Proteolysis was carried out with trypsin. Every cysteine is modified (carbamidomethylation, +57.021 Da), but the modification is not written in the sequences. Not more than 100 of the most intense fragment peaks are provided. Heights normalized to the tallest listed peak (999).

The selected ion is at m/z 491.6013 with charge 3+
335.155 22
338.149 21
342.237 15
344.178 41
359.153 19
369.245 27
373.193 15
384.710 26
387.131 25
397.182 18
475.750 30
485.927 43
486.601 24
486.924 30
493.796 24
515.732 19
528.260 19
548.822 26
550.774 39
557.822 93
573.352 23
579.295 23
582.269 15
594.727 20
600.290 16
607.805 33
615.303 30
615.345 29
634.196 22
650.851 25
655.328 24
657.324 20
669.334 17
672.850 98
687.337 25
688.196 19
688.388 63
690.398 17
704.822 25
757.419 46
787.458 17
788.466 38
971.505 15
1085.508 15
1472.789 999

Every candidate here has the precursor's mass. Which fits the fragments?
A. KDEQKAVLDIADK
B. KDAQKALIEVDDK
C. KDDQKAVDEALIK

The answer is C.

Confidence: 0.99
Fragment annotation: 359.15: b(3); 485.93: prec-NH3(3+); 493.80: y(9)(2+); 548.82: y(10)-H2O(2+); 550.77: b(10)(2+); 557.82: y(10)(2+); 573.35: y(5); 615.30: b(5); 615.35: y(11)(2+); 655.33: b(12)-NH3(2+); 672.85: y(12)(2+); 688.39: y(6); 787.46: y(7); 1472.79: prec